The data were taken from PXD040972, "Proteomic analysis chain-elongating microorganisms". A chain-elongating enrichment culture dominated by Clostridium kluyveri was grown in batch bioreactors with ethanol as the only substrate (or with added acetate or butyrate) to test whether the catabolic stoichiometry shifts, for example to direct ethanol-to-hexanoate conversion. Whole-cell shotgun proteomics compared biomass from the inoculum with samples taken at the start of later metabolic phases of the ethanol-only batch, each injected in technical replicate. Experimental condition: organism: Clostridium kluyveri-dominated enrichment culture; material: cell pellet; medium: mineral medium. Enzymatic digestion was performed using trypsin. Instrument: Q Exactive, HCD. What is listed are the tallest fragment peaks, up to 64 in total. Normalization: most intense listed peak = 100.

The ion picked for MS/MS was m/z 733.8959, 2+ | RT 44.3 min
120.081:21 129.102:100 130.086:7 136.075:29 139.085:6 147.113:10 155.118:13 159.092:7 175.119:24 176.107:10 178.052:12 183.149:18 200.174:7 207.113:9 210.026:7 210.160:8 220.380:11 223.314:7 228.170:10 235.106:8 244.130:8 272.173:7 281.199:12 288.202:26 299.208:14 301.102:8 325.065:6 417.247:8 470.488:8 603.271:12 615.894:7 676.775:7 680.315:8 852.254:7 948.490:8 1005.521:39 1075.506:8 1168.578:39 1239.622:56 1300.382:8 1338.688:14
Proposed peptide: KVAYGTTTVEEIR, probability 0.99
Modified residues: none; Chemical formula: C64H107N17O22; Calculated monoisotopic mass: 1465.7777 Da; Error: -0.3 ppm; Explained intensity: 49%; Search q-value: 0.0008; Measured neutral mass: 1465.777 Da; Residues whose order the peaks leave open: T6-E10
Fragment matches: 136.075 -> immonium Y, 175.119 -> y1, 200.174 -> a2, 207.113 -> int. AY-CO, 210.160 -> b2-H2O, 228.170 -> b2, 235.106 -> int. AY, 281.199 -> b3-H2O, 288.202 -> y2, 299.208 -> b3, 417.247 -> y3, 948.490 -> y8, 1005.521 -> y9, 1168.578 -> y10, 1239.622 -> y11, 1338.688 -> y12